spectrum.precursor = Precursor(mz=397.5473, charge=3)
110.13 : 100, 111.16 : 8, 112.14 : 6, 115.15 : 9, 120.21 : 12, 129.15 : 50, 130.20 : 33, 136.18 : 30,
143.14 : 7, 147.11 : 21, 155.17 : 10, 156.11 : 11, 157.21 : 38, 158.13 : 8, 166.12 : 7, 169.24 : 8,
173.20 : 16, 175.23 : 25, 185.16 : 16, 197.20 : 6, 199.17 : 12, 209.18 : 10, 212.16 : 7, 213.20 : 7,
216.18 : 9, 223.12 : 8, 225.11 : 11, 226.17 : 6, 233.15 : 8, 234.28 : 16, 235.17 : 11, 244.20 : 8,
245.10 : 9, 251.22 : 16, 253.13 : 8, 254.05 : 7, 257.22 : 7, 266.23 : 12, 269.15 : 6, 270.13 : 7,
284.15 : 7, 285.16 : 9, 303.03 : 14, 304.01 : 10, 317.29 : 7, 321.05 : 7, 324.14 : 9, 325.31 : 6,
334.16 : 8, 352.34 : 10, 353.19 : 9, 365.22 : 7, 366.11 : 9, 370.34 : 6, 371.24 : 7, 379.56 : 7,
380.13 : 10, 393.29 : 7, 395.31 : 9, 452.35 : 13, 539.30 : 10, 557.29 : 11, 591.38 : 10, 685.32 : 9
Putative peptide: LAAIHQADHSK
Confidence: confident
Competing matches: none in contention
Bonds covered: 6 of 10
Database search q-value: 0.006
Protein's organism: Apis mellifera
Neutral mass: 1189.620 Da
Order not shown by the fragments: L1-A2, A3-H5, A7-D8
Ion assignments: 110.13 is imm(H) | 129.15 is y(1)-18 | 157.21 is a(2) | 147.11 is y(1) | 185.16 is b(2) | 234.28 is y(2) | 557.29 is y(5) | 539.30 is y(10)(2+) or y(5)-18 | 685.32 is y(6) | 216.18 is y(2)-18 | 371.24 is y(3)

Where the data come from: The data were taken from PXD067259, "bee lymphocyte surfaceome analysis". Sample: Apis mellifera. Enzyme used for proteolysis: trypsin. Instrument: Orbitrap Exploris 240; fragmentation: HCD. Low-resolution MS/MS; allow 0.5 m/z on fragment masses.